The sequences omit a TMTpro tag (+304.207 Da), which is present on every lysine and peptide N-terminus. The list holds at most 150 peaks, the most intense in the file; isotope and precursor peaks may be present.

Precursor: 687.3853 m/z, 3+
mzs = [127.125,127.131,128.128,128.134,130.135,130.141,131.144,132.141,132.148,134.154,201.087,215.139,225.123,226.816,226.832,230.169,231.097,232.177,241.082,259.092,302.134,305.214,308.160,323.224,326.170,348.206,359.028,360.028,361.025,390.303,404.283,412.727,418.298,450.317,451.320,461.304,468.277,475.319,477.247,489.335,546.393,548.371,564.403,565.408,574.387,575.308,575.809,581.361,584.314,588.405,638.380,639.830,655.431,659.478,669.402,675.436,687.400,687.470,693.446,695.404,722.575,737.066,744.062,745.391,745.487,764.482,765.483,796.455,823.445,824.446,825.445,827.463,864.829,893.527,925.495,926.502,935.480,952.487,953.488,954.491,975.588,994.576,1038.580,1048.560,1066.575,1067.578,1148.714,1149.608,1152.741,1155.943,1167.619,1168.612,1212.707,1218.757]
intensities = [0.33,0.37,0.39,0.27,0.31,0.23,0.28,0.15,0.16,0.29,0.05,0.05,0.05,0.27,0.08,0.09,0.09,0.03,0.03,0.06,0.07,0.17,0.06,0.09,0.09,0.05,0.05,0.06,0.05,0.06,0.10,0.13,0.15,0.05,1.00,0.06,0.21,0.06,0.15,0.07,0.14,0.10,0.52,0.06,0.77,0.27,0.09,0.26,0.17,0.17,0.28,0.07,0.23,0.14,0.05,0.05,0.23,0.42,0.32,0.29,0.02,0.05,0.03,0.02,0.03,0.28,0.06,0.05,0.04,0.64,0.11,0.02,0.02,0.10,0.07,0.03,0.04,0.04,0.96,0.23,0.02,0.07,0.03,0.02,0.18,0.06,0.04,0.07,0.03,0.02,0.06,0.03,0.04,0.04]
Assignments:
451.320  y1 +K
564.403  y2 +I
693.446  y3 +E
764.482  y4 +A
893.527  y5 +E
994.576  y6 +T
468.277  b1 +Y
581.361  b2 +L
638.380  b3 +G
695.404  b4 +G
824.446  b5 +E
953.488  b6 +E
1066.575  b7 +L
1167.619  b8 +T
546.393  y2-H2O
675.436  y3-H2O
935.480  b6-H2O
1048.560  b7-H2O
1149.608  b8-H2O
796.455  a5
925.495  a6
1038.580  a7
201.087  internal EA
215.139  internal LT
231.097  internal TE
241.082  internal EE-H2O
259.092  internal EE
302.134  internal TEA
305.214  cleaved tag
127.125  reporter ion
127.131  reporter ion
128.128  reporter ion
128.134  reporter ion
130.135  reporter ion
130.141  reporter ion
131.144  reporter ion
132.141  reporter ion
132.148  reporter ion
134.154  reporter ion
565.408  y2 isotope
765.483  y4 isotope
825.445  b5 isotope
926.502  a6 isotope
954.491  b6 isotope
1067.578  b7 isotope
1168.612  b8 isotope
Top candidate: YLGGEELTEAEIK (99%)
Modified residues: only the fixed ones | Molecular formula: C80[13C]14H152N16[15N]4O30 | Matched intensity: 66% | Observed mass: 2059.134 Da

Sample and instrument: The proteins had been digested by trypsin. The measurements were made on Orbitrap Fusion Lumos.